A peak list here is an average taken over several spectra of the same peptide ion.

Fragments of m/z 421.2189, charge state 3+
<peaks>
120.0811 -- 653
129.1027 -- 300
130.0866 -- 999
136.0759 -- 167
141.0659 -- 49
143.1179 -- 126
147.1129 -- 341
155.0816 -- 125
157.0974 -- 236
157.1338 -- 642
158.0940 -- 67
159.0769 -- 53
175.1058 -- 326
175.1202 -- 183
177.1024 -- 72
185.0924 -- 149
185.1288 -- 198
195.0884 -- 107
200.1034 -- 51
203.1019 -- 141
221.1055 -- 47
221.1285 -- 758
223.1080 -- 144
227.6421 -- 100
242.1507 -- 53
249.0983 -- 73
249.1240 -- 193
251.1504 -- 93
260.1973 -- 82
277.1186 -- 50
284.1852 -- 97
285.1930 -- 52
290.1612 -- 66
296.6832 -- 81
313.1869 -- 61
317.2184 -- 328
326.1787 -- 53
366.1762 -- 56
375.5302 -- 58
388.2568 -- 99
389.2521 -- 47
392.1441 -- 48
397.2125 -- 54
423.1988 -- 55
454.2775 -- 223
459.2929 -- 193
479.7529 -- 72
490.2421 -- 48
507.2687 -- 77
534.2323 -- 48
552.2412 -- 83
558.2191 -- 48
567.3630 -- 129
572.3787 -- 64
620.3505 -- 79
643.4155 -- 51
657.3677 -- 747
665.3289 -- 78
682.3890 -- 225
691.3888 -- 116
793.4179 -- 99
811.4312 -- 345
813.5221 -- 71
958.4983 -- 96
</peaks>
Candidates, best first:
* TTTFEDLHGLK (prob. 0.99)
Formula: C56H88N14O19
Source protein: L-arabinose isomerase (araA, P08202)
Species: Escherichia coli
Peak labels:
* 120.0811 = immonium F
* 129.1027 = y1-H2O
* 130.0866 = y1-NH3
* 147.1129 = y1
* 175.1058 = a2
* 185.0924 = b2-H2O
* 195.0884 = int(HG)
* 203.1019 = b2
* 221.1285 = int(TF-CO)
* 227.6421 = y4^2
* 249.1240 = int(TF)
* 251.1504 = int(LH)
* 260.1973 = y2
* 277.1186 = int(FE)
* 284.1852 = y5^2
* 317.2184 = y3
* 366.1762 = int(DLH)
* 392.1441 = int(FED)
* 397.2125 = y7-H2O^2
* 423.1988 = int(DLHG)
* 454.2775 = y4
* 479.7529 = y8^2
* 567.3630 = y5
* 682.3890 = y6
* 793.4179 = y7-H2O
* 811.4312 = y7
* 958.4983 = y8

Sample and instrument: The analysed material came from Escherichia coli. Which fragmentation method? HCD.